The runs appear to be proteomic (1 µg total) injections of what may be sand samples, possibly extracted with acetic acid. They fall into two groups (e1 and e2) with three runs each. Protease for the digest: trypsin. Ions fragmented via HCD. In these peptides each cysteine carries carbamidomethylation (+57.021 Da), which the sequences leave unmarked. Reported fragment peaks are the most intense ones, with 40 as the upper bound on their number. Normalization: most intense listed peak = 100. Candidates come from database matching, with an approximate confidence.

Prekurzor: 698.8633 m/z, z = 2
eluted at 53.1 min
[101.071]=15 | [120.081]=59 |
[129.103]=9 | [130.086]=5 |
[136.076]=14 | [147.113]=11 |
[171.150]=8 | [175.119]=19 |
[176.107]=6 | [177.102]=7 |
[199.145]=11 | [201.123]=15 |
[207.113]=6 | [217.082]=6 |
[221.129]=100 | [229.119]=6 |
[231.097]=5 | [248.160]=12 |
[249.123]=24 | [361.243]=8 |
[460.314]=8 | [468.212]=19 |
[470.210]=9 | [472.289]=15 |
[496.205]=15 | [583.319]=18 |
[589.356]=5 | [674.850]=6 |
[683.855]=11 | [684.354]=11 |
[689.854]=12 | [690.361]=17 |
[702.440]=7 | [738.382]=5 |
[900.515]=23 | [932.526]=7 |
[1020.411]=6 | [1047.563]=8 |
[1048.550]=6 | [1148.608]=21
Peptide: TFTDTELEVLTK [0.99]
Modifications: none | Calculated monoisotopic mass: 1395.7133 Da | Precursor mass error: -0.9 ppm | Matched intensity: 60% | Bond coverage: 9 of 11 | Neutral mass: 1395.712 Da
Explained peaks:
120.081: immonium F
129.103: y1-H2O
130.086: y1-NH3
147.113: y1
201.123: internal EV-CO
217.082: internal TD
221.129: a2
229.119: internal EV
231.097: internal TE
248.160: y2
249.123: b2
361.243: y3
460.314: y4
589.356: y5
689.854: parent-H2O++
690.361: parent-H2O++ 13C
702.440: y6
932.526: y8
1047.563: y9
1148.608: y10